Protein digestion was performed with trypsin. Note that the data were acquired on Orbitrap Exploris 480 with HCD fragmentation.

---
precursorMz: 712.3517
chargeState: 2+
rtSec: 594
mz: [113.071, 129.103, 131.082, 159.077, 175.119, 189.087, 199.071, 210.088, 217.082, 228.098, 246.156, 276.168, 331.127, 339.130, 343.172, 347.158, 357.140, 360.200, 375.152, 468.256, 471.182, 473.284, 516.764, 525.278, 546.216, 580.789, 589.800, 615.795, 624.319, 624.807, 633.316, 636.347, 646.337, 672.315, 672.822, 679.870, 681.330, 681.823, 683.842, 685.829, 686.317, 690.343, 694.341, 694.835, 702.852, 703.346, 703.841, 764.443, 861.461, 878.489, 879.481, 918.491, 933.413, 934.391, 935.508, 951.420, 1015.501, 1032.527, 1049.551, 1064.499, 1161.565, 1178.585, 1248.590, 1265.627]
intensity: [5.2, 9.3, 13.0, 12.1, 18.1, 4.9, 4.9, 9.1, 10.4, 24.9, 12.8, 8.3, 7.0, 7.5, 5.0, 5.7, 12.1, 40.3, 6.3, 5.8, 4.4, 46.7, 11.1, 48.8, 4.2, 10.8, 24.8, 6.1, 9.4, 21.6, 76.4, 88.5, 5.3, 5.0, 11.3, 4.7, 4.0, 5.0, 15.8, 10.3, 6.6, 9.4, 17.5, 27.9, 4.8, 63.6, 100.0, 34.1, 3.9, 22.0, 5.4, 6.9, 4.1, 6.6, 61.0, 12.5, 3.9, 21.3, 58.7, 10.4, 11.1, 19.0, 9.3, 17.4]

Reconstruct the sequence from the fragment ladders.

Precursor neutral mass is 1422.689 Da (m/z 712.3517, charge state 2+).

Stepping through the y ions from the C-terminus, beginning from water plus a proton (19.018):
y1 175.119: +156.101 = R
y2 246.156: +71.037 = A
y3 360.200: +114.044 = N
y4 473.284: +113.084 = L/I
y5 636.347: +163.063 = Y
y6 764.443: +128.096 = K
y7 878.489: +114.046 = N
y8 935.508: +57.019 = G
y9 1049.551: +114.043 = N
y10 1178.585: +129.034 = E
y11 1265.627: +87.042 = S
Delta mass, final y ion to intact peptide (MH+): 158.07 = a mass that would fit A + S, or G + T

b-ion ladder, read starting at the N-terminus, from a single proton (1.007):
b2 159.077: +158.070 = a mass that would fit A + S, or G + T
b4 375.152: +216.075 = a mass that would fit C + L/I, or D + T, or E + S
b6 546.216: +171.064 = a mass that would fit G + N
b ion 951.420: +405.204 = an open gap
b ion 1064.499: +113.079 = L/I
Last b ion to whole peptide (MH+, less water): 341.19 = an open gap

The steps fix [158.070 Da]SENGNKYLNAR, where a mass stands for residues that they leave open. L = Leu or Ile.

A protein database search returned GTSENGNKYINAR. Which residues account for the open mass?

GT weighs 158.069, for the gap of 158.070.
Whole peptide: calculated 1422.685 Da, measured 1422.689.

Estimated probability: 99%
Labelled peaks:
a2	131.082
b2	159.077
y1	175.119
TS internal	189.087
SE-H2O internal	199.071
SE internal	217.082
b3-H2O	228.098
y2	246.156
SEN internal	331.127
y3-NH3	343.172
a4	347.158
b4-H2O	357.140
y3	360.200
b4	375.152
y8++	468.256
b5-H2O	471.182
y4	473.284
y9-NH3++	516.764
y9++	525.278
b6	546.216
y10-H2O++	580.789
y10++	589.800
y11-NH3++	624.807
y11++	633.316
y5	636.347
y12++	683.842
parent-H2O++	703.346
parent-NH3++	703.841
y6	764.443
y7-NH3	861.461
y7	878.489
b9-H2O	933.413
b9-NH3	934.391
y8	935.508
b9	951.420
y9-NH3	1032.527
y9	1049.551
b10	1064.499
y10-NH3	1161.565
y10	1178.585
y11-NH3	1248.590
y11	1265.627